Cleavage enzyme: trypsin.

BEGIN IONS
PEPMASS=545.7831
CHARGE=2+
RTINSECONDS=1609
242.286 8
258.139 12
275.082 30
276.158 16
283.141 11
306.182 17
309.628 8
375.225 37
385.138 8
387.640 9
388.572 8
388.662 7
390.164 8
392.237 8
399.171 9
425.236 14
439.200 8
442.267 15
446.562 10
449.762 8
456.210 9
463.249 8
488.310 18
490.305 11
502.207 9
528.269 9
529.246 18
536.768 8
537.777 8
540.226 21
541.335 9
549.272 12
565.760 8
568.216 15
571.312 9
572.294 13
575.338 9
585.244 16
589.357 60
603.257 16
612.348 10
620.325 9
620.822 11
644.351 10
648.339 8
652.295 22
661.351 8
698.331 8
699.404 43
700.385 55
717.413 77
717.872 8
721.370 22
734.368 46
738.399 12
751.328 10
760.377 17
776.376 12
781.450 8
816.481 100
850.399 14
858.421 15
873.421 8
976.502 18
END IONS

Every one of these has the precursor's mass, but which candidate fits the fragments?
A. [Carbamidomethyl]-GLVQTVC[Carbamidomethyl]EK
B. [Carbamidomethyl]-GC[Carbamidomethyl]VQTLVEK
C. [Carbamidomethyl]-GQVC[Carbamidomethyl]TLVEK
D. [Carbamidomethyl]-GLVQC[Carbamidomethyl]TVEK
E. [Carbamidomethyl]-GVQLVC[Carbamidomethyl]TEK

Option: B; peptide: [Carbamidomethyl]-GC[Carbamidomethyl]VQTLVEK. How many b and y ions does each candidate match? 2 for A, 10 for B, 7 for C, 3 for D and 2 for E.

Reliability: 0.90
Peaks accounted for:
* 816.481 = y(7)
* 717.413 = y(6)
* 589.357 = y(5)
* 700.385 = y(6)-17
* 699.404 = y(6)-18
* 375.225 = y(3)
* 275.082 = b(2)
* 488.310 = y(4)
* 976.502 = y(8)
* 276.158 = y(2)
* 585.244 = b(5)-18
* 603.257 = b(5)
* 442.267 = int VQTL
* 502.207 = b(4)
* 536.768 = precursor-18^2
* 698.331 = b(6)-18